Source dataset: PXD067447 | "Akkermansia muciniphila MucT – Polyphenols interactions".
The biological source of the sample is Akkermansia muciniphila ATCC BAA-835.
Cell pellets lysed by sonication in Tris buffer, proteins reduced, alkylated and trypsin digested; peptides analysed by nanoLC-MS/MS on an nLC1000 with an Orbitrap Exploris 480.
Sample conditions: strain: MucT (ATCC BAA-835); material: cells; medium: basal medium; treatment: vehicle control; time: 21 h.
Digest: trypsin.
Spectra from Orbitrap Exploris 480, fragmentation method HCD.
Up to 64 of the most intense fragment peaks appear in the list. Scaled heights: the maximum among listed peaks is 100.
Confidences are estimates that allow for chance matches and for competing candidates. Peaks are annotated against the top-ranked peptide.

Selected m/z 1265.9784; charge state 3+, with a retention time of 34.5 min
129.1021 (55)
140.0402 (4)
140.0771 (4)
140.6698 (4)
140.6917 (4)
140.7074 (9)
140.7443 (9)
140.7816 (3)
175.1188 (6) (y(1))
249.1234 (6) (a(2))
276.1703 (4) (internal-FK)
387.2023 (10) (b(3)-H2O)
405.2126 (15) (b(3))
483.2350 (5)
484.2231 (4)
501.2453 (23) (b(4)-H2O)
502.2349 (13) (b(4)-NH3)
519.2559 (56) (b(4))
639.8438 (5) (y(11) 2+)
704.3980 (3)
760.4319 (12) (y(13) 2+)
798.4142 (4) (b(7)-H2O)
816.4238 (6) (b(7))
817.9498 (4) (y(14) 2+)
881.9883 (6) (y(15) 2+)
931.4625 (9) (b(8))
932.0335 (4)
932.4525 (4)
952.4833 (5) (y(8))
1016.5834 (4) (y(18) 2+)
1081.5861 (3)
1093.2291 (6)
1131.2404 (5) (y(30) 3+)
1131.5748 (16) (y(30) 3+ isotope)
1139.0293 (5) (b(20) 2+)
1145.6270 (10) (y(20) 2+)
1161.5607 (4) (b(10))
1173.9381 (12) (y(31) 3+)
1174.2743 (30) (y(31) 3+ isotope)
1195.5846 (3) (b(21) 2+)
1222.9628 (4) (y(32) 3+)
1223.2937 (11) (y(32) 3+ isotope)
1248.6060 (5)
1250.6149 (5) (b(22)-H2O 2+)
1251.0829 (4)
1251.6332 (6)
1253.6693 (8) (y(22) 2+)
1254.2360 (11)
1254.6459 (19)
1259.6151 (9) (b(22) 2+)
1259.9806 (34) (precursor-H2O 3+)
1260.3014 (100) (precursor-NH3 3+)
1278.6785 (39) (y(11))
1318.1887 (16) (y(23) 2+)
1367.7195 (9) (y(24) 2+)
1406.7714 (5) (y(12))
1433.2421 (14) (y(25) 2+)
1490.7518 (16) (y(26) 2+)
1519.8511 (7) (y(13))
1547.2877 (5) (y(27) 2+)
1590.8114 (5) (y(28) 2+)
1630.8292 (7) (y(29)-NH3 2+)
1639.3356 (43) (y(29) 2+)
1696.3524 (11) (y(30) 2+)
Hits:
1. EFKNPSLDMVETDEEAVVKDLKPTKNGQTYTIR [0.99]
Monoisotopic mass: 3794.9037 Da; Precursor mass error: +2.6 ppm; Explained intensity: 79%; From protein: Uncharacterized protein (Amuc_1099, B2UR40); Protein positions: 230-262; Species: Akkermansia muciniphila; Neutral mass: 3794.913 Da; Order taken from the database: T12-D13, A16-V18, P23-K25, N26-I32